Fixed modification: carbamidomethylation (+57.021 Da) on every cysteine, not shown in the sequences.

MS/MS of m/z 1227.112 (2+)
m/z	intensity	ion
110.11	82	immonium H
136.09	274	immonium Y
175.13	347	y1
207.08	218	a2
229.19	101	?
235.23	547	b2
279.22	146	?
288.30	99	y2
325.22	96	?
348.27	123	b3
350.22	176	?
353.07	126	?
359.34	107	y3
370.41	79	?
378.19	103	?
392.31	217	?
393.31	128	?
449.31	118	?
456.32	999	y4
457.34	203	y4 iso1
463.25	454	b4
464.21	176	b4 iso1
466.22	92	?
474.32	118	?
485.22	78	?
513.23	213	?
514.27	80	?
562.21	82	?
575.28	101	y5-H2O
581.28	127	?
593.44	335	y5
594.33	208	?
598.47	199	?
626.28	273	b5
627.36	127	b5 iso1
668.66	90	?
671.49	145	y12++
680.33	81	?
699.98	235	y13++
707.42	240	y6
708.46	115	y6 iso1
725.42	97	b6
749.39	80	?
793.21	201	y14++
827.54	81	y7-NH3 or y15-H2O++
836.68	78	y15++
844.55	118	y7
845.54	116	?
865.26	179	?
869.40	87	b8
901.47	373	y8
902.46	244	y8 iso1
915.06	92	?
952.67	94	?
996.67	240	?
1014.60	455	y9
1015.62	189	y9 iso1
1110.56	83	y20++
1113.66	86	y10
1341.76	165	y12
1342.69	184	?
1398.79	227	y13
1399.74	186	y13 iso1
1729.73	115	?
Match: AYIDYVGSWGPMVLGHNHPAIR [confident]
Modifications: none; Calculated mass: 2452.2110 Da; Bond coverage: 19 of 21; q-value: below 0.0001

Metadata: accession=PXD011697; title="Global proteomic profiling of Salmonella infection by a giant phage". Derived from Salmonella phage SPN3US. Recorded for this sample: material: cells; medium: M9CA medium with glucose. Peptides were produced with trypsin as the protease. Instrument = Orbitrap Fusion Lumos. Fragment tolerance: 0.5 m/z.